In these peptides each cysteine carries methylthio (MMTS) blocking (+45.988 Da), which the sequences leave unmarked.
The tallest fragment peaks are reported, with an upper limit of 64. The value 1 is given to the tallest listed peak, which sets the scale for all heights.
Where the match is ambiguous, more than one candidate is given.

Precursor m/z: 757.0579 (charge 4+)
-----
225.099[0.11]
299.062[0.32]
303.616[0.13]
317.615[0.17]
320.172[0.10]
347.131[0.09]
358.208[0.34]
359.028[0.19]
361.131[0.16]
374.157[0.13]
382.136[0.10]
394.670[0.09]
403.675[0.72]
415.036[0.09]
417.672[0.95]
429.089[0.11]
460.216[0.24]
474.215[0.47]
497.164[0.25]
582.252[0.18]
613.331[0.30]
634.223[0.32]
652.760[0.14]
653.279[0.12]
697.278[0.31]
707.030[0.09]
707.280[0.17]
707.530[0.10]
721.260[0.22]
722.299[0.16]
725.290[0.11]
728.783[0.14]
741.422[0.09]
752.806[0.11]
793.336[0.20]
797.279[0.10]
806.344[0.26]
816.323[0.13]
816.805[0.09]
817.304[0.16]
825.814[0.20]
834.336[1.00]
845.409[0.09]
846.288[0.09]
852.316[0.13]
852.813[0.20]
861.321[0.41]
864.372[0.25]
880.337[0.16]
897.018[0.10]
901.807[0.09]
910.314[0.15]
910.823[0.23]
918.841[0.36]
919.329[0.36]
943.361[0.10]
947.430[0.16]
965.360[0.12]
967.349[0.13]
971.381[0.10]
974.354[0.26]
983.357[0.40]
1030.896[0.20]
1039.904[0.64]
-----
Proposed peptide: LSHEDDHILEDAGSSDISSDAACTNPNK plus a calcium ion in place of two protons (+37.947 Da), site not determined
Posterior probability: 90%
Competing matches: none close
Source protein: PHD finger protein 3 (PHF3, Q92576); Measured neutral mass: 3024.202 Da
Peak assignments: [(358.208, "y3"), (722.299, "y6"), (793.336, "y7"), (864.372, "y8"), (825.814, "y16^2"), (861.321, "y17^2"), (918.841, "y18^2"), (983.357, "y19^2"), (1039.904, "y20^2"), (707.030, "y26^4"), (971.381, "y27^3"), (728.783, "y27^4"), (582.252, "b5"), (697.278, "b6"), (834.336, "b7"), (417.672, "b7^2"), (947.430, "b8"), (474.215, "b8^2"), (880.337, "b16^2"), (816.805, "y16-H2O^2"), (817.304, "y16-NH3^2"), (852.316, "y17-H2O^2"), (852.813, "y17-NH3^2"), (910.314, "y18-NH3^2"), (974.354, "y19-H2O^2"), (1030.896, "y20-H2O^2"), (320.172, "b3-H2O"), (816.323, "b7-H2O"), (806.344, "a7"), (752.806, "prec-NH3^4"), (225.099, "internal SH"), (382.136, "internal HED"), (497.164, "internal HEDD"), (707.280, "y26^4+i"), (707.530, "y26^4+2i"), (910.823, "y18-NH3^2+i")]

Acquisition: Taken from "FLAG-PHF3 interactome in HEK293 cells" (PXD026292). The specimen is from Homo sapiens. Anti-FLAG M2 immunoprecipitation from transfected HEK293T lysates, glycine elution, reduction/alkylation, trypsin digest, C18 StageTip desalting; nanoLC (PepMap C18, 120 min gradient) on Q Exactive, data-dependent top-12 MS/MS. Sample details: strain: HEK293T; material: cells (anti-FLAG immunoprecipitate); time: 48 h after transfection; extract: glycine eluate, trypsin digest. Digestion enzyme: trypsin. For these measurements the instrument was Q Exactive and fragmentation was done by HCD.